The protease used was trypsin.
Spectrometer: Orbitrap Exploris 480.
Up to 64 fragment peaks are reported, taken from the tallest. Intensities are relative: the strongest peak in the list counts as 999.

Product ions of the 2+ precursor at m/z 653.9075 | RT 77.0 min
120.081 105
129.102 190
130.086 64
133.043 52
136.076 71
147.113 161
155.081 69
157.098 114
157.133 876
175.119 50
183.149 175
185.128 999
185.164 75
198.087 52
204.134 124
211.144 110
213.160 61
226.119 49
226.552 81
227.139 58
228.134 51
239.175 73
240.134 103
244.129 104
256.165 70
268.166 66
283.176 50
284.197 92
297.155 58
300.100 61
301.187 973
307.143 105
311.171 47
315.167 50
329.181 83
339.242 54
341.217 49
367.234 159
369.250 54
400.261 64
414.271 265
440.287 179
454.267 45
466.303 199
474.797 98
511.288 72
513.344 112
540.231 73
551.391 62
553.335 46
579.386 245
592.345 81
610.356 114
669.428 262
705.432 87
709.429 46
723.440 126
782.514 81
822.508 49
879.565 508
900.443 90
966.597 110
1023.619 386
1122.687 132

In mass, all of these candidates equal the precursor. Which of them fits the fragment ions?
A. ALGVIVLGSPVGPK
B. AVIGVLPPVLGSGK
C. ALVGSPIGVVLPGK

Best fit: C
Series b and y, matched ions: 7 for A, 7 for B and 15 for C.

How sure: very high
Assignments: 185.13 (b2), 301.19 (y3), 157.13 (a2), 879.57 (y9), 1023.62 (y11), 414.27 (y4), 669.43 (y7), 579.39 (internal PIGVVL), 466.30 (internal PIGVV), 129.10 (y1-H2O), 440.29 (y9²⁺), 183.15 (internal PI-CO), 147.11 (y1), 367.23 (internal PIGV), 1122.69 (y12), 204.13 (y2), 157.10 (internal VG), 513.34 (y5), 211.14 (internal PI), 966.60 (y10), 244.13 (internal VGS), 474.80 (y10-H2O²⁺), 284.20 (b3), 782.51 (y8), 185.16 (internal LV-CO), 256.17 (internal GVV), 155.08 (internal PG), 268.17 (internal PIG), 130.09 (y1-NH3), 213.16 (internal LV), 369.25 (internal IGVV), 283.18 (y3-H2O), 341.22 (b4), 226.12 (internal VGS-H2O), 553.34 (y12-NH3²⁺)